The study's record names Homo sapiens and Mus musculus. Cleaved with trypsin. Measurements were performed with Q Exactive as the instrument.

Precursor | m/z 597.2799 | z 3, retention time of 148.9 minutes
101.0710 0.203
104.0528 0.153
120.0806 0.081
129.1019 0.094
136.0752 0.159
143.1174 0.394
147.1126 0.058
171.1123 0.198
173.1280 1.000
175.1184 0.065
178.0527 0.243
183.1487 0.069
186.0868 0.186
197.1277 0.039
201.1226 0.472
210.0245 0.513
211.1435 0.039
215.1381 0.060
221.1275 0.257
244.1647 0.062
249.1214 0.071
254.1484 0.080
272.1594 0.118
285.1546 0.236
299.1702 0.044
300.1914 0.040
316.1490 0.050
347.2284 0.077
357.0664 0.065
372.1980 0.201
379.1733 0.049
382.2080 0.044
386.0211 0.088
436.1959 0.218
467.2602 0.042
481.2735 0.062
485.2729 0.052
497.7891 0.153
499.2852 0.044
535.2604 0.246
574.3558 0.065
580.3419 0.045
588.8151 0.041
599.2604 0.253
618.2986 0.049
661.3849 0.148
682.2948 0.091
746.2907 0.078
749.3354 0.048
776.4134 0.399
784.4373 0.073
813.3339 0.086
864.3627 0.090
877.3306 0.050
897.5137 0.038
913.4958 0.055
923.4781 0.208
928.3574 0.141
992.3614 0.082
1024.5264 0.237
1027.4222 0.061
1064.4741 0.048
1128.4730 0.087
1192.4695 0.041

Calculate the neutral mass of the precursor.
1788.818 Da, where the mass equals 3 times (m/z − 1.00728).

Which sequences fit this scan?
TVVGQITVDMM[Oxidation]YGGM[Oxidation]R
Conf.: good

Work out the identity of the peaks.
175.1184	y1
379.1733	y3
436.1959	y4
599.2604	y5
746.2907	y6
877.3306	y7
992.3614	y8
1192.4695	y10
201.1226	b2
300.1914	b3
485.2729	b5
913.4958	b9
372.1980	y4-CH4SO
535.2604	y5-CH4SO
682.2948	y6-CH4SO
813.3339	y7-CH4SO
928.3574	y8-CH4SO
1128.4730	y10-CH4SO
467.2602	b5-H2O
580.3419	b6-H2O
173.1280	a2
285.1546	internal-VGQ
299.1702	internal-GQI
316.1490	internal-TVD
101.0710	Q immonium
104.0528	M immonium
136.0752	Y immonium